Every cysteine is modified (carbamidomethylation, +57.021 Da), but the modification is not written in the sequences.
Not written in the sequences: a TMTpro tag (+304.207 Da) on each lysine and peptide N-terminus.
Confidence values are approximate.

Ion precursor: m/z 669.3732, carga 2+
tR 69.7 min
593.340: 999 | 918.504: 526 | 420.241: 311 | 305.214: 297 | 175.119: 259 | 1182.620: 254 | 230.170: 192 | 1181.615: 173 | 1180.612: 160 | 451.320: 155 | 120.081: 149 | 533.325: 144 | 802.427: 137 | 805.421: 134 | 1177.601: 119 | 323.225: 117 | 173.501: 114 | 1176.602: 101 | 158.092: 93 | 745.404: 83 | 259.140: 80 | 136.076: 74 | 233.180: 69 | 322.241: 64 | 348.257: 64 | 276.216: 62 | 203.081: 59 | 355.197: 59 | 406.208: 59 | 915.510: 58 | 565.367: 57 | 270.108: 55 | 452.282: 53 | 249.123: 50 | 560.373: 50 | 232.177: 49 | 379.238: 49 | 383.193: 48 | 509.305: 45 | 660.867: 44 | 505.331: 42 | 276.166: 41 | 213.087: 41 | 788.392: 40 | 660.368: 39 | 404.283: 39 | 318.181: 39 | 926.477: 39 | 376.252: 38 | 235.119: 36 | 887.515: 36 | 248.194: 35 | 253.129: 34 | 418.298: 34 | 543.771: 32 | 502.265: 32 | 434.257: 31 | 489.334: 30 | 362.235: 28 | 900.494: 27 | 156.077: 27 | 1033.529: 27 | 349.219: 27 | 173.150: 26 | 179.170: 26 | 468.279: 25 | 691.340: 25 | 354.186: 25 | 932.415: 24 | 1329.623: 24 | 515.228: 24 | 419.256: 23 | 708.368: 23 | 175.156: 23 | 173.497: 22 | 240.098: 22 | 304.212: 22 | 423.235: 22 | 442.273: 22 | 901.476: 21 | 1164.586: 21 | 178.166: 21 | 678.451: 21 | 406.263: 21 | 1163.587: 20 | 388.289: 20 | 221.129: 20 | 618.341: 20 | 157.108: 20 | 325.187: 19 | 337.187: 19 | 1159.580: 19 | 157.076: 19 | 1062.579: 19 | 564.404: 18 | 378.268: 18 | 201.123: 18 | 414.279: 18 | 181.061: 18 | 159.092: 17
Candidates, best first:
* DLPDGLFTR (confidence 99%)
Mass error: +0.5 ppm
Cleavages seen: 8 of 8
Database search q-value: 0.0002
Order taken from the database: none
Identified fragments: y1 = 175.119; y2 = 276.166; y3 = 423.235; y5 = 593.340; y6 = 708.368; y7 = 805.421; y8 = 918.504; b1 = 420.241; b2 = 533.325; b4 = 745.404; b5 = 802.427; b6 = 915.510; b7 = 1062.579; y1-H2O = 157.108; y1-NH3 = 158.092; y2-NH3 = 259.140; y3-NH3 = 406.208; y6-NH3 = 691.340; y7-NH3 = 788.392; y8-H2O = 900.494; y8-NH3 = 901.476; a2 = 505.331; a6 = 887.515; precursor-H2O^2 = 660.368; PD internal = 213.087; FT-CO internal = 221.129; FT internal = 249.123; PDG internal = 270.108; GLF internal = 318.181; LPDG internal = 383.193; immonium F = 120.081; cleaved tag = 305.214; precursor-H2O^2 iso1 = 660.867

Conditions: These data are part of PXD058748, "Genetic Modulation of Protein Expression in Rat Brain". Species: Rattus norvegicus. Conditions of this sample: material: whole brain. Proteins were proteolysed with trypsin. Acquisition: HCD on Orbitrap Fusion.